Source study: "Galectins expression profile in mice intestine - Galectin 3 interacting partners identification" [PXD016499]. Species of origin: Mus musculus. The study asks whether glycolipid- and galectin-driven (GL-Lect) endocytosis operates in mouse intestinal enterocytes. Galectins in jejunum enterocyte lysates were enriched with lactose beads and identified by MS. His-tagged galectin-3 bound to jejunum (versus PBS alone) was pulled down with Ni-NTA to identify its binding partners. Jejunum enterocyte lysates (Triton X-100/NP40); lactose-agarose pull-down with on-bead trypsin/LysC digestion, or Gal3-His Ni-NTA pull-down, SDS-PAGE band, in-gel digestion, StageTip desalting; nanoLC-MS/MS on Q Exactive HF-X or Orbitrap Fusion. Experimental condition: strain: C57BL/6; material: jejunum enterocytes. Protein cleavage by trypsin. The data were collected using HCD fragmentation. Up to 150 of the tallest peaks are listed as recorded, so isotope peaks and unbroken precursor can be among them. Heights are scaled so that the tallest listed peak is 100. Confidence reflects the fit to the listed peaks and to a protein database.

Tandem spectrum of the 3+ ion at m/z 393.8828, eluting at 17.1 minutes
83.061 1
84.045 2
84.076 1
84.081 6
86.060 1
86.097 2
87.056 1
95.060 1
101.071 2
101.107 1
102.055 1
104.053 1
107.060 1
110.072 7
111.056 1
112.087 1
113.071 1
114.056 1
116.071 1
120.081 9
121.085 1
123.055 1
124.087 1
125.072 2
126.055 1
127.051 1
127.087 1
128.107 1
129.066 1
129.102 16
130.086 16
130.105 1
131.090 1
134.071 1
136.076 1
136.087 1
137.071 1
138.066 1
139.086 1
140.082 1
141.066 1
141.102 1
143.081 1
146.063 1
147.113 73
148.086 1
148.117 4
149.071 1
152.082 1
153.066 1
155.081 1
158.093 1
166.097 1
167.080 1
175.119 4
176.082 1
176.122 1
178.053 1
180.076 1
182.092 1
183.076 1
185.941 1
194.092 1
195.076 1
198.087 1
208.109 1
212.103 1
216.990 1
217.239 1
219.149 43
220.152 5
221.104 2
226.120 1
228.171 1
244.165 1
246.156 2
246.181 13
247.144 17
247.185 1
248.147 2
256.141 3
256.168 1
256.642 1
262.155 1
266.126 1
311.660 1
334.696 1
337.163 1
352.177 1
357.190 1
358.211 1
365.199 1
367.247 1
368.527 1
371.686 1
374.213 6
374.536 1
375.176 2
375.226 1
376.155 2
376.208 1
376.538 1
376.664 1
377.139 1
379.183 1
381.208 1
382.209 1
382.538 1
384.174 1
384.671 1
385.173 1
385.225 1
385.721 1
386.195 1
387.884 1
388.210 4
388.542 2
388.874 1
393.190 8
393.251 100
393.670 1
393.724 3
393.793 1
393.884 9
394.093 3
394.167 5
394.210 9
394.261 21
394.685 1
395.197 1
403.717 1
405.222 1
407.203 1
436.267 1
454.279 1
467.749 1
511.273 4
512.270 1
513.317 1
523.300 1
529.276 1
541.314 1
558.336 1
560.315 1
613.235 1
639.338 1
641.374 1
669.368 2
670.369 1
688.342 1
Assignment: (+26.02)-RALSSQHQAR
Confidence: 0.35
Lower-ranked matches: other - 0.65
Ion assignments: 84.045 imm. Q-NH3 | 86.097 imm. L/I | 101.071 imm. Q | 110.072 imm. H | 112.087 imm. R-NH3 | 158.093 y1-NH3 | 175.119 y1 | 176.122 y1 iso1 | 246.156 y2 | 256.141 y4^2+ | 256.642 y4^2+ iso1 | 262.155 b5-H2O^2+ | 311.660 y5-NH3^2+ | 357.190 y3-NH3 | 367.247 b3 | 374.213 y3 | 387.884 p-H2O^3+ | 388.210 p-NH3^3+ | 388.542 p-NH3^3+ iso1 | 388.874 p-NH3^3+ iso2 | 393.884 p^3+ | 403.717 b7^2+ | 407.203 y7^2+ | 436.267 b4-H2O | 454.279 b4 | 467.749 b8^2+ | 511.273 y4 | 513.317 a5 | 523.300 b5-H2O | 541.314 b5 | 639.338 y5 | 641.374 a6 | 669.368 b6 | 670.369 b6 iso1